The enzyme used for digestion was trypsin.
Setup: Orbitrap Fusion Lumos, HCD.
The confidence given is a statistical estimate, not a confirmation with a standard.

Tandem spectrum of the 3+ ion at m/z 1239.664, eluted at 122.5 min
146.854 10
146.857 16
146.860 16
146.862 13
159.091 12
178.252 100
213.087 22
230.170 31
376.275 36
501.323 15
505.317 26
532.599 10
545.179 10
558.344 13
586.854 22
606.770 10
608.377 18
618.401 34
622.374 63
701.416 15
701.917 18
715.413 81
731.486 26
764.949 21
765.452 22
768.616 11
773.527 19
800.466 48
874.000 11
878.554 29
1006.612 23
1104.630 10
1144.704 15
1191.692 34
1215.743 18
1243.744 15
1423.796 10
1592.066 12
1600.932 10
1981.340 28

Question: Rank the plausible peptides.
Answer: [TMT6plex]-SVK[TMT6plex]VENGAWVAFEYPDFQGQQFILEK[TMT6plex]
Confidence in the match: almost certain, 99%
Not ruled out: none

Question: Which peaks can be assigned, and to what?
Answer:
Imm-W 159.091
int(PD) 213.087
whole tag 230.170
y1 376.275
b5^2+ 501.323
y2 505.317
b6^2+ 558.344
b7^2+ 586.854
y3 618.401
b8^2+ 622.374
b9^2+ 715.413
y4 731.486
b10^2+ 764.949
b10^2+ iso1 765.452
b3 773.527
b11^2+ 800.466
b12^2+ 874.000
y5 878.554
y6 1006.612
y8 1191.692
a8 1215.743
b8 1243.744